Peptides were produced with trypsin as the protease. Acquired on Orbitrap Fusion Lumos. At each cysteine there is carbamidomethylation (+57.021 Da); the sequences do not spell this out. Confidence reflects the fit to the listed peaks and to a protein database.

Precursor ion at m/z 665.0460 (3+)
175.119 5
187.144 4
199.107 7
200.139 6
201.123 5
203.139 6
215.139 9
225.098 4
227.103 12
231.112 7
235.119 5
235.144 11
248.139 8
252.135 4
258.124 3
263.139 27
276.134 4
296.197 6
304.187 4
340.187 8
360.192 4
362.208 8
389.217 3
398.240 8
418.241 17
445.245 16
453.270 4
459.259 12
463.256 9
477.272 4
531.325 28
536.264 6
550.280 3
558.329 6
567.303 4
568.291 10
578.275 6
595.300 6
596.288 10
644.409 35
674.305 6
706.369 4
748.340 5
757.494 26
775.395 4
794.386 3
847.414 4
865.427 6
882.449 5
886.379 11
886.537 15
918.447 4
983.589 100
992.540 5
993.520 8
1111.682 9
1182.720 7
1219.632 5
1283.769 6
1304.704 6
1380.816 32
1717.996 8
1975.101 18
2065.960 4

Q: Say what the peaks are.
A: 175.119 [y1]; 199.107 [PT internal]; 200.139 [AK internal]; 201.123 [LS internal]; 225.098 [SH internal]; 227.103 [PE internal]; 235.119 [HP internal]; 248.139 [a2]; 258.124 [b2-H2O]; 276.134 [b2]; 340.187 [PEI internal]; 389.217 [b3]; 398.240 [PTAK internal]; 418.241 [y4]; 453.270 [PEIL internal]; 531.325 [y5]; 595.300 [b5-H2O]; 596.288 [b5-NH3]; 644.409 [y6]; 757.494 [y7]; 794.386 [b7-NH3]; 865.427 [b8-NH3]; 882.449 [b8]; 886.537 [y8]; 983.589 [y9]; 992.540 [b9-H2O]; 993.520 [b9-NH3]; 1111.682 [y10]; 1182.720 [y11]; 1283.769 [y12]; 1380.816 [y13]; 1717.996 [y16]

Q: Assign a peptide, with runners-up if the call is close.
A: QFLSHPTAKPEILIATAR
Chance of being right: 0.99

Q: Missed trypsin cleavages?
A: None were missed.